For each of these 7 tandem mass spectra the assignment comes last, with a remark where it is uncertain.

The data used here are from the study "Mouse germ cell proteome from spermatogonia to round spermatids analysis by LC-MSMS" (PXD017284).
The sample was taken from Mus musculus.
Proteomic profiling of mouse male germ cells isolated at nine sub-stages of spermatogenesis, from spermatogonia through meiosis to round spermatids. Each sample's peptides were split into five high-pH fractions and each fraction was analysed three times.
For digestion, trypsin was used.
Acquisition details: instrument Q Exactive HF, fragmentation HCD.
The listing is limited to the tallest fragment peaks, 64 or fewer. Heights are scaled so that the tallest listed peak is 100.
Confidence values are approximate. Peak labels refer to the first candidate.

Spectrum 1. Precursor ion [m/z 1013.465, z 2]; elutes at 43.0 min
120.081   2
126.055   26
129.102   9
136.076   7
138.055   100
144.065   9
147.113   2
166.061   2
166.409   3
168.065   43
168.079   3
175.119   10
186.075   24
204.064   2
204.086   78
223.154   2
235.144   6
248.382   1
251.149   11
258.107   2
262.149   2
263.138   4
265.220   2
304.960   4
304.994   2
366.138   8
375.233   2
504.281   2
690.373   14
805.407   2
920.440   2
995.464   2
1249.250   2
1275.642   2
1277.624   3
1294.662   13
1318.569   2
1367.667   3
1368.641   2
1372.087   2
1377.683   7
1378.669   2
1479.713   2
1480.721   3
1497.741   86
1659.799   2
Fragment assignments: 175.119 -> y1, 262.149 -> y2, 375.233 -> y3, 504.281 -> y4, 690.373 -> y6, 805.407 -> y7, 263.138 -> b2, 920.440 -> b8, 235.144 -> a2, 138.055 -> oxonium HexNAc fragment, 144.065 -> oxonium HexNAc fragment, 168.065 -> oxonium HexNAc-2H2O, 186.075 -> oxonium HexNAc-H2O, 204.086 -> oxonium HexNAc, 366.138 -> oxonium HexHexNAc, 1294.662 -> Y0, 1497.741 -> Y1, 136.076 -> immonium Y
Top candidate: VYIN(HexNAc2Hex2)DSVELSR with an M+1 precursor [90%]
Bonds covered: 7 of 10

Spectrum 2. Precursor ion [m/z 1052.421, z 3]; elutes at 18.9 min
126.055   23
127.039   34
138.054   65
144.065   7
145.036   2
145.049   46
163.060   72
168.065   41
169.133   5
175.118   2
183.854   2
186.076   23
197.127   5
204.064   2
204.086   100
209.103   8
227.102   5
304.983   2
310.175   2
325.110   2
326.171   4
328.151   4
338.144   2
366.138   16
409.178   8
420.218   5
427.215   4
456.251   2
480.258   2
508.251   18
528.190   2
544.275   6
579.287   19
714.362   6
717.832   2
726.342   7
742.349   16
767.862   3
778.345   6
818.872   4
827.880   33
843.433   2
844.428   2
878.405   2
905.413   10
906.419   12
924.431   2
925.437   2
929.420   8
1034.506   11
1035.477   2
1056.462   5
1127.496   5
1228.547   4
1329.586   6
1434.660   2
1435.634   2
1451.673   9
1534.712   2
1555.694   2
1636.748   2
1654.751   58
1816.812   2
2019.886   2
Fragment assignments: 175.118 -> y1, 420.218 -> y4, 924.431 -> y9, 197.127 -> b2, 326.171 -> b3, 427.215 -> b4, 906.419 -> y9-H2O, 169.133 -> a2, 138.054 -> oxonium HexNAc fragment, 144.065 -> oxonium HexNAc fragment, 168.065 -> oxonium HexNAc-2H2O, 186.076 -> oxonium HexNAc-H2O, 204.086 -> oxonium HexNAc, 366.138 -> oxonium HexHexNAc, 528.190 -> oxonium Hex2HexNAc, 726.342 -> Y0++, 827.880 -> Y1++, 929.420 -> Y2++, 1451.673 -> Y0, 1654.751 -> Y1, 2019.886 -> Y3, 227.102 -> internal PE, 328.151 -> internal PET, 925.437 -> y9 isotope
Top candidate: VPETTATSN(HexNAc2Hex8)MSGTR with an M+1 precursor [90%]
Bonds covered: 6 of 13

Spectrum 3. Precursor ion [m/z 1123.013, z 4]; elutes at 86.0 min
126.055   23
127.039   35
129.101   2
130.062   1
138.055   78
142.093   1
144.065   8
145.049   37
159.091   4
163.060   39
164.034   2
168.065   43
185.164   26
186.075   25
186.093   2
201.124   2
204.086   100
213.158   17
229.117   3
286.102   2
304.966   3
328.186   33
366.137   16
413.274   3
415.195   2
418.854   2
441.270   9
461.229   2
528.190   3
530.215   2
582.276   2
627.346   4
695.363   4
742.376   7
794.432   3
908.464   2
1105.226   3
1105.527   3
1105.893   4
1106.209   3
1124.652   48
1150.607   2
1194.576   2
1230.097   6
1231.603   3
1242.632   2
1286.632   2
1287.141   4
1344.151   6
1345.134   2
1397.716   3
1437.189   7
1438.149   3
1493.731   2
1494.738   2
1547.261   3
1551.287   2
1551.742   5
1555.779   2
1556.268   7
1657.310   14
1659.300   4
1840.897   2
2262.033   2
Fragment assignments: 1150.607 -> y9, 213.158 -> b2, 328.186 -> b3, 441.270 -> b4, 627.346 -> b5, 742.376 -> b6, 129.101 -> y1-H2O, 185.164 -> a2, 413.274 -> a4, 138.055 -> oxonium HexNAc fragment, 144.065 -> oxonium HexNAc fragment, 168.065 -> oxonium HexNAc-2H2O, 186.075 -> oxonium HexNAc-H2O, 204.086 -> oxonium HexNAc, 366.137 -> oxonium HexHexNAc, 528.190 -> oxonium Hex2HexNAc, 1105.226 -> Y1+++, 1555.779 -> Y0++, 1657.310 -> Y1++, 201.124 -> internal ID-CO, 229.117 -> internal ID, 415.195 -> internal DLW, 159.091 -> immonium W, 1556.268 -> Y0++ isotope
Top candidate: VIDLWDLAQSAN(HexNAc2Hex6)FTEKELESFREELK [90%]
Bonds covered: 6 of 25

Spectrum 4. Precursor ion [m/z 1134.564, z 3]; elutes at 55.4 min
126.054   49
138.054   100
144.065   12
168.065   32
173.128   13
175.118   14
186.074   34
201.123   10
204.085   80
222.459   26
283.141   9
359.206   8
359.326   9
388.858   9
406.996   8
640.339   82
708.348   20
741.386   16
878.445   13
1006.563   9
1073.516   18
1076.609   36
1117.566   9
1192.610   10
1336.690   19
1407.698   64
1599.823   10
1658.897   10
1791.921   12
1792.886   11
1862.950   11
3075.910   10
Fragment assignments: none
Top candidate: unassigned

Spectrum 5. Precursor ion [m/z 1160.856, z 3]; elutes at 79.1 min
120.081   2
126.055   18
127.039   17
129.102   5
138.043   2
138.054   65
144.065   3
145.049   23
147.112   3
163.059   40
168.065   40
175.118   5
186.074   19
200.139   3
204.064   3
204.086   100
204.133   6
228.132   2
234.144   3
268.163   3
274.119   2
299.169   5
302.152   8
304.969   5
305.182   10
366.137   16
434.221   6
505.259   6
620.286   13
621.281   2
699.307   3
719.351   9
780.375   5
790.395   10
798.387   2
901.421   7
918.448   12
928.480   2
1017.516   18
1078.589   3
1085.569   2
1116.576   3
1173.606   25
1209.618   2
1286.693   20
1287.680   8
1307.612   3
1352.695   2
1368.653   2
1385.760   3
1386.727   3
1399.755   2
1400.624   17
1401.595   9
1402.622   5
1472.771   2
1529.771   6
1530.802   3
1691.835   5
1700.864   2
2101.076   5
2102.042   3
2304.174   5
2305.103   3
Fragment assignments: 147.112 -> y1, 204.133 -> y2, 305.182 -> y3, 434.221 -> y4, 505.259 -> y5, 620.286 -> y6, 719.351 -> y7, 790.395 -> y8, 918.448 -> y9, 1017.516 -> y10, 1116.576 -> y11, 1173.606 -> y12, 1286.693 -> y13, 1385.760 -> y14, 1472.771 -> y15, 1700.864 -> y18, 302.152 -> b3, 928.480 -> b10, 129.102 -> y1-H2O, 901.421 -> y9-NH3, 699.307 -> b8-NH3, 798.387 -> b9-NH3, 138.054 -> oxonium HexNAc fragment, 144.065 -> oxonium HexNAc fragment, 168.065 -> oxonium HexNAc-2H2O, 186.074 -> oxonium HexNAc-H2O, 204.086 -> oxonium HexNAc, 366.137 -> oxonium HexHexNAc, 2101.076 -> Y0, 2304.174 -> Y1, 200.139 -> internal VQ-CO, 228.132 -> internal VQ, 299.169 -> internal VQA
Top candidate: GLMVGN(HexNAc2Hex6)GSVLGVVQAVDAETGK with an M+1 precursor [90%]
Bonds covered: 17 of 21

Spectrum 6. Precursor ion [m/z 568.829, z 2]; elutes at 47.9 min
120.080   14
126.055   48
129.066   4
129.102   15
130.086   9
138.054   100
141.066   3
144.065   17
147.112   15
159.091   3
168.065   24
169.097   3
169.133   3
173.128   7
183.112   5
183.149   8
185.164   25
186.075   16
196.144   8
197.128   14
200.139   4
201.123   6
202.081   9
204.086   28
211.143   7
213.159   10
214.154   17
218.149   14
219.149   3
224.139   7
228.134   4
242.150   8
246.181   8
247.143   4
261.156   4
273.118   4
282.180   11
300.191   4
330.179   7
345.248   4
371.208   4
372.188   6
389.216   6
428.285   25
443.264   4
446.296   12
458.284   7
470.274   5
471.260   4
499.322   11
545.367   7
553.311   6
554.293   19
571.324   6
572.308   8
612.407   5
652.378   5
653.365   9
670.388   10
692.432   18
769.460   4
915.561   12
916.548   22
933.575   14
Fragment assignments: 147.112 -> y1, 246.181 -> y2, 345.248 -> y3, 446.296 -> y4, 545.367 -> y5, 692.432 -> y6, 242.150 -> b2, 389.216 -> b3, 129.102 -> y1-H2O, 130.086 -> y1-NH3, 428.285 -> y4-H2O, 224.139 -> b2-H2O, 371.208 -> b3-H2O, 372.188 -> b3-NH3, 470.274 -> b4-H2O, 471.260 -> b4-NH3, 571.324 -> b5-H2O, 572.308 -> b5-NH3, 670.388 -> b6-H2O, 769.460 -> b7-H2O, 214.154 -> a2, 138.054 -> oxonium HexNAc fragment, 144.065 -> oxonium HexNAc fragment, 168.065 -> oxonium HexNAc-2H2O, 186.075 -> oxonium HexNAc-H2O, 204.086 -> oxonium HexNAc, 933.575 -> Y0, 173.128 -> internal VT-CO, 183.112 -> internal VT-H2O, 201.123 -> internal VT, 219.149 -> internal FV-CO, 247.143 -> internal FV, 282.180 -> internal VTV-H2O, 300.191 -> internal VTV, 120.080 -> immonium F
Top candidate: QLFVT(O-HexNAc1)VVK [90%]
Bonds covered: 6 of 7

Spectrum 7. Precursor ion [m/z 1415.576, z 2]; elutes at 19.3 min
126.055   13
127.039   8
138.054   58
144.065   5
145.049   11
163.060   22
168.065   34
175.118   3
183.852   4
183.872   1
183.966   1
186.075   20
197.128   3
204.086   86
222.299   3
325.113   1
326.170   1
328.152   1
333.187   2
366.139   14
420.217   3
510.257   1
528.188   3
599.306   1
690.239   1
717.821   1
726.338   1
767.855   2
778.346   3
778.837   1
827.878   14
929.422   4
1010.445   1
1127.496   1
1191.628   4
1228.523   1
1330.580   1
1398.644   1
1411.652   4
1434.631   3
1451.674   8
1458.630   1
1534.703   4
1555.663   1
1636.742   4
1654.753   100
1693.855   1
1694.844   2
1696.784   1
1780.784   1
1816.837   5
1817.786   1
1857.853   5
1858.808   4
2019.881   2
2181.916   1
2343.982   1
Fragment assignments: 175.118 -> y1, 333.187 -> y3, 420.217 -> y4, 197.128 -> b2, 326.170 -> b3, 599.306 -> b6, 510.257 -> b5-H2O, 138.054 -> oxonium HexNAc fragment, 144.065 -> oxonium HexNAc fragment, 168.065 -> oxonium HexNAc-2H2O, 186.075 -> oxonium HexNAc-H2O, 204.086 -> oxonium HexNAc, 366.139 -> oxonium HexHexNAc, 528.188 -> oxonium Hex2HexNAc, 726.338 -> Y0++, 827.878 -> Y1++, 929.422 -> Y2++, 1010.445 -> Y3++, 1451.674 -> Y0, 1654.753 -> Y1, 2019.881 -> Y3, 2181.916 -> Y4, 2343.982 -> Y5
Top candidate: VPETTATSN(HexNAc2Hex6)MSGTR [90%]
Bonds covered: 6 of 13